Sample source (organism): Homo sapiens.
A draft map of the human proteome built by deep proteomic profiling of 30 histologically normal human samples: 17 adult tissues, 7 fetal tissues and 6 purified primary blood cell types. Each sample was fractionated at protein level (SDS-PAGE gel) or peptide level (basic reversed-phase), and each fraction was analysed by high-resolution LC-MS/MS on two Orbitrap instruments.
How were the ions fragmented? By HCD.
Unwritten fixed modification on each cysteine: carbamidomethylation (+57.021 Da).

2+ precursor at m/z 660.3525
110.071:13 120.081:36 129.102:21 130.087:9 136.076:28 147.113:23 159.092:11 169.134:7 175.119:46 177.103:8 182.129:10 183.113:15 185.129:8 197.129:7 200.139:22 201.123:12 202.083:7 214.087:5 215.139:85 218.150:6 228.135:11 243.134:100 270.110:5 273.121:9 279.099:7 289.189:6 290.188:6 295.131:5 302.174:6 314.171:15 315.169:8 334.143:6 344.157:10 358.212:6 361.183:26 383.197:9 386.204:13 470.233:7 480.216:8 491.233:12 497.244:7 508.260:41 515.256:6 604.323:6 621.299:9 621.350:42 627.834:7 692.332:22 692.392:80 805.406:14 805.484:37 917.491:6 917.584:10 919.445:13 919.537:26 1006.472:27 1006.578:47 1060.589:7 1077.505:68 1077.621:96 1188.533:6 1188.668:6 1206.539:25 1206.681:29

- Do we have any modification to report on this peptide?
  No reportable modification.

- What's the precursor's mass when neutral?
  It is 1318.690 Da, since (m/z − 1.00728) × 2 gives that value.

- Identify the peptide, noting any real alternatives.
  IEASNLALFGER - almost certain, 99%

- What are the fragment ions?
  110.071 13 ?
120.081 36 F immonium
129.102 21 ?
130.087 9 ?
136.076 28 ?
147.113 23 ?
159.092 11 ?
169.134 7 ?
175.119 46 y1
177.103 8 ?
182.129 10 ?
183.113 15 ?
185.129 8 ?
197.129 7 ?
200.139 22 ?
201.123 12 ?
202.083 7 ?
214.087 5 ?
215.139 85 a2
218.150 6 ?
228.135 11 ?
243.134 100 b2
270.110 5 ?
273.121 9 internal-ASN
279.099 7 ?
289.189 6 ?
290.188 6 ?
295.131 5 ?
302.174 6 ?
314.171 15 b3
315.169 8 internal-SNL
334.143 6 internal-FGE
344.157 10 y3-NH3
358.212 6 ?
361.183 26 y3
383.197 9 b4-H2O
386.204 13 internal-ASNL
470.233 7 ?
480.216 8 ?
491.233 12 ?
497.244 7 ?
508.260 41 ?
515.256 6 ?
604.323 6 ?
621.299 9 ?
621.350 42 ?
627.834 7 ?
692.332 22 ?
692.392 80 ?
805.406 14 ?
805.484 37 ?
917.491 6 ?
917.584 10 ?
919.445 13 ?
919.537 26 ?
1006.472 27 ?
1006.578 47 ?
1060.589 7 ?
1077.505 68 ?
1077.621 96 ?
1188.533 6 ?
1188.668 6 ?
1206.539 25 ?
1206.681 29 ?

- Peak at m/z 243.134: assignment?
  m/z 243.134 corresponds to b2, i.e. the first 2 residues (IE), charge 1+.